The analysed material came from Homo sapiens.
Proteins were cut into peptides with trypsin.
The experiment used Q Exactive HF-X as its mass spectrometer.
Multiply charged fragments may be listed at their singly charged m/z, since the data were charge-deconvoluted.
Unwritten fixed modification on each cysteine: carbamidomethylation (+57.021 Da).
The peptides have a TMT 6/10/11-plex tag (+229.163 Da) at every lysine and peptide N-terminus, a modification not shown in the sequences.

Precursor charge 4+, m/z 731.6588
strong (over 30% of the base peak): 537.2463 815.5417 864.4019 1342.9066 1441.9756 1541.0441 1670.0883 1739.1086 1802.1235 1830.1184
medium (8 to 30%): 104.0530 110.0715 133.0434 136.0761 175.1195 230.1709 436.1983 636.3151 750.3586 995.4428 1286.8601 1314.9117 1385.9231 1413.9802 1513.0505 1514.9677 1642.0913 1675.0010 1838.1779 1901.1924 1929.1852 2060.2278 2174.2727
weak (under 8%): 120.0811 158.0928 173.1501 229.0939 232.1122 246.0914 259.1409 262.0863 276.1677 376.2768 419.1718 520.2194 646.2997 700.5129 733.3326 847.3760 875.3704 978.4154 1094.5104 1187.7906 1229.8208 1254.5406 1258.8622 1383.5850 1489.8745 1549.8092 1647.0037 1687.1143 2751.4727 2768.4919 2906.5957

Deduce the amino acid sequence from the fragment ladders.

A precursor at m/z 731.6588 with charge 4+ means a neutral mass of 2922.606 Da.

The y series goes from the C-terminus, and its starting value is water plus a proton (19.018):
y1 175.1195: +156.1017 = R
y2 276.1677: +101.0482 = T
y3 436.1983: +160.0306 = C(+57.02)
y4 537.2463: +101.0480 = T
y5 636.3151: +99.0688 = V
y6 750.3586: +114.0435 = N
y7 864.4019: +114.0433 = N
y8 995.4428: +131.0409 = M
y9 1094.5104: +99.0676 = V
y10 1254.5406: +160.0302 = C(+57.02)
y11 1383.5850: +129.0444 = E
Delta mass, final y ion to intact peptide (MH+): 1540.03 = an unresolved gap

b series (read from the N-terminus; start 1.007, a proton):
b2 700.5129: +699.5056 = a gap, perhaps K(+229.16) + L/I, after taking off the terminal +229.16
b3 815.5417: +115.0288 = D
b5 1229.8208: +414.2791 = a gap, perhaps G + K(+229.16)
b6 1342.9066: +113.0858 = L/I
b7 1441.9756: +99.0690 = V
b8 1541.0441: +99.0685 = V
b9 1670.0883: +129.0442 = E
b10 1830.1184: +160.0301 = C(+57.02)
b11 1929.1852: +99.0668 = V
b12 2060.2278: +131.0426 = M
b13 2174.2727: +114.0449 = N

Putting the steps together: [699.5056]D[414.2791]LVVECVMNNVTCTR. This is not a full sequence. L stands for leucine or isoleucine, which have the same mass.

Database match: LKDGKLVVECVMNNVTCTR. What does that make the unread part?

[TMT6plex]-LK[TMT6plex] accounts for the 699.5056 gap (calc. 699.505).
GK[TMT6plex] accounts for the 414.2791 gap (calc. 414.279).
The whole peptide comes to 2922.606 Da, against 2922.606 measured.

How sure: 99%
Peak labels: b10 at 1830.1184, a10 at 1802.1235, b9 at 1670.0883, b7 at 1441.9756, b8 at 1541.0441, b3 at 815.5417, y7 at 864.4019, y4 at 537.2463, b6 at 1342.9066, tag ion at 230.1709, b11 at 1929.1852, y8 at 995.4428, a7 at 1413.9802, y6 at 750.3586, y1 at 175.1195, a9 at 1642.0913, a6 at 1314.9117, a11 at 1901.1924, y5 at 636.3151, b13 at 2174.2727, a8 at 1513.0505, y3 at 436.1983, imm. M at 104.0530, b12 at 2060.2278, imm. C(cam) at 133.0434, b5 at 1229.8208, y7-NH3 at 847.3760, y8-NH3 at 978.4154, y2-NH3 at 259.1409, y10 at 1254.5406, y3-NH3 at 419.1718, y9 at 1094.5104, internal NN at 229.0939, y2 at 276.1677, internal TC at 262.0863, y11 at 1383.5850, internal MN at 246.0914, y1-NH3 at 158.0928, y6-NH3 at 733.3326, y4-NH3 at 520.2194, b2 at 700.5129